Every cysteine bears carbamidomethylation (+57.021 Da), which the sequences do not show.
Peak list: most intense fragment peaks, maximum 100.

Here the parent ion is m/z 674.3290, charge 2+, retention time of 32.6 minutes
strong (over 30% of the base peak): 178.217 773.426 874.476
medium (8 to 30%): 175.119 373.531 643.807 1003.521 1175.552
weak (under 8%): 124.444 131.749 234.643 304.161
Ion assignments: 175.119 is y1, 304.161 is y2, 773.426 is y6, 874.476 is y7, 1003.521 is y8
Best hit: ATGDETGAK[+114.0429]VER
Est. probability: 99%
Modified residues: a diglycine remnant of ubiquitin on K9
Formula: C53H90N18O23
Calculated mass: 1346.6426 Da
Backbone bonds with an ion: 5 of 11
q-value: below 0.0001
Protein's organism: Homo sapiens
Measured neutral mass: 1346.643 Da
Order taken from the database: A1-D4, G7-V10

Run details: Sampled organism(s): Homo sapiens. Sample conditions: strain: HEK293T; material: cells; genotype: mysterin wild type overexpression; extract: K-ε-GG ubiquitin remnant peptide enrichment. The sample was digested using trypsin. Mass spectrometer: Orbitrap Fusion Lumos. Fragmentation method: HCD.